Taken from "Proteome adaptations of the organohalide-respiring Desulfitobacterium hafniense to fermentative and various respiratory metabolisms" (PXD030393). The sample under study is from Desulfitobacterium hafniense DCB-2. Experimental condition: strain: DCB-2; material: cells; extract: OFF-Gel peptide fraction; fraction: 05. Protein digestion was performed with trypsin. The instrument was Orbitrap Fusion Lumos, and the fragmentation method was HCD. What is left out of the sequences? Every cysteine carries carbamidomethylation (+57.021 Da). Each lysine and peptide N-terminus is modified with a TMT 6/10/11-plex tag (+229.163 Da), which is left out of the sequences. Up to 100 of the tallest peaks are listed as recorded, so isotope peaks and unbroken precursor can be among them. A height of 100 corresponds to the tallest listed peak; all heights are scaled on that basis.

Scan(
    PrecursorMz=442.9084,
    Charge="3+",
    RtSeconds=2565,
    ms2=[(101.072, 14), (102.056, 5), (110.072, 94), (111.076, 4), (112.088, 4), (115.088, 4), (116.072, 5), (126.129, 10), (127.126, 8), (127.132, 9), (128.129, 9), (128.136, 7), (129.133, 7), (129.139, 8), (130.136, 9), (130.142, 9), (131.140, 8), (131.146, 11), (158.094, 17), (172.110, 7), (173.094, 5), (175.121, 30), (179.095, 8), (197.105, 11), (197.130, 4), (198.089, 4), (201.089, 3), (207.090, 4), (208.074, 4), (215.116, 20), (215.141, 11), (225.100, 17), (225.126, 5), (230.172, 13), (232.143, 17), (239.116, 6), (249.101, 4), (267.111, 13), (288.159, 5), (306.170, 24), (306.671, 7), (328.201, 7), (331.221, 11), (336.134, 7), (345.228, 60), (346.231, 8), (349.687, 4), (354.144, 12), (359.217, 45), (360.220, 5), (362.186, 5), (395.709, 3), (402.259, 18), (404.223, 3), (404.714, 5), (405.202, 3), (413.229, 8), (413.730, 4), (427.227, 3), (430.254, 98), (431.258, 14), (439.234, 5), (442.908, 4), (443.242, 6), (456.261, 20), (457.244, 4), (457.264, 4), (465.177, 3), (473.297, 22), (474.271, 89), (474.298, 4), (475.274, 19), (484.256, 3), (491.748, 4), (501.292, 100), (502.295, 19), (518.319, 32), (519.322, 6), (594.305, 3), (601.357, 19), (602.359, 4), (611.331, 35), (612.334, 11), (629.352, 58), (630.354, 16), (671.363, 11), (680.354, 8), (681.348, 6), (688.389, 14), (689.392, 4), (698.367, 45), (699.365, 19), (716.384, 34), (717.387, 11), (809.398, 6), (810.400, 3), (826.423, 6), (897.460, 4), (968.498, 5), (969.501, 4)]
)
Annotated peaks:
  175.121 y1 +R
  232.143 y2 +G
  345.228 y3 +L
  474.271 y4 +E
  611.331 y5 +H
  306.170 y5++
  698.367 y6 +S
  349.687 y6++
  826.423 y7 +Q
  897.460 y8 +A
  968.498 y9 +A
  359.217 b1 +E
  430.254 b2 +A
  501.292 b3 +A
  629.352 b4 +Q
  716.384 b5 +S
  427.227 b6++ +H
  491.748 b7++ +E
  158.094 y1-NH3
  215.116 y2-NH3
  328.201 y3-NH3
  456.261 y4-H2O
  457.244 y4-NH3
  594.305 y5-NH3
  680.354 y6-H2O
  809.398 y7-NH3
  404.714 y7-H2O++
  405.202 y7-NH3++
  331.221 a1
  402.259 a2
  473.297 a3
  601.357 a4
  688.389 a5
  442.908 precursor+++
  197.105 internal SH-CO
  207.090 internal SH-H2O
  225.100 internal SH
  239.116 internal HE-CO
  249.101 internal HE-H2O
  267.111 internal HE
  336.134 internal SHE-H2O
  354.144 internal SHE
  101.072 Imm-Q
  102.056 Imm-E
  110.072 Imm-H
  112.088 Imm-R-NH3
  230.172 intact tag
  126.129 reporter
  127.126 reporter
  127.132 reporter
  128.129 reporter
  128.136 reporter
  129.133 reporter
  129.139 reporter
  130.136 reporter
  130.142 reporter
  131.140 reporter
  131.146 reporter
  111.076 Imm-H 13C
  306.671 y5++ 13C
  346.231 y3 13C
  360.220 b1 13C
  431.258 b2 13C
  443.242 precursor+++ 13C
  457.264 y4-H2O 13C
  474.298 a3 13C
  475.274 y4 13C
  502.295 b3 13C
  602.359 a4 13C
  612.334 y5 13C
  630.354 b4 13C
  689.392 a5 13C
  699.365 y6 13C
  717.387 b5 13C
  810.400 y7-NH3 13C
  969.501 y9 13C
Suggested sequence: EAAQSHELGR - 99%
PTMs: only the fixed ones
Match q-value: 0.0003
Protein: GntR domain protein (Dhaf_1578, B8FPA3)
Location: 132-141
Organism: Desulfitobacterium hafniense
Neutral mass: 1325.703 Da
Order not fixed by the main ion series: none